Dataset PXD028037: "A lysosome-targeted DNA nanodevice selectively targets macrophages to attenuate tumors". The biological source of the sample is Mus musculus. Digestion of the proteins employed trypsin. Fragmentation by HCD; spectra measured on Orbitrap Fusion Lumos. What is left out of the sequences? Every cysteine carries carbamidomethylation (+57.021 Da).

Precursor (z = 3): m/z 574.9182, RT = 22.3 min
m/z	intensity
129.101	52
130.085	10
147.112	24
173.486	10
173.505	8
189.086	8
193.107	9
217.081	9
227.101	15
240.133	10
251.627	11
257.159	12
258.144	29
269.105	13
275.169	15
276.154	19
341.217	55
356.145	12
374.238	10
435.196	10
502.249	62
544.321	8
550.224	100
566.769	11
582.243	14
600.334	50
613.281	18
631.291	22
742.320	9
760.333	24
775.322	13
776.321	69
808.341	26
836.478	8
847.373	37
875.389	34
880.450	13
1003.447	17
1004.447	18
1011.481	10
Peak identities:
147.11	y(1)
276.15	y(2)
502.25	y(4)
251.63	y(4)^2
631.29	y(5)
760.33	y(6)
847.37	y(7)
775.32	b(6)
129.10	y(1)-18
130.09	y(1)-17
258.14	y(2)-18
613.28	y(5)-18
742.32	y(6)-18
356.15	internal-EEP
Match: LKECEDTSEEPEEK
ID confidence: secure
Calculated mass: 1721.7302 Da | Share of listed intensity explained: 38% | Bonds covered: 7 of 13 | Protein: Large neutral amino acids transporter small subunit 4 (Slc43a2, Q8CGA3) | Residues: 389-402 | Protein's organism: Mus musculus
Looks chimeric with: RYDDPEVQK, 2+, precursor 575.28. Ions: y(2) 275.17, y(3) 374.24, b(3) 435.20, b(4) 550.22, y(5) 600.33, b(6) 776.32, b(7) 875.39, b(8) 1003.45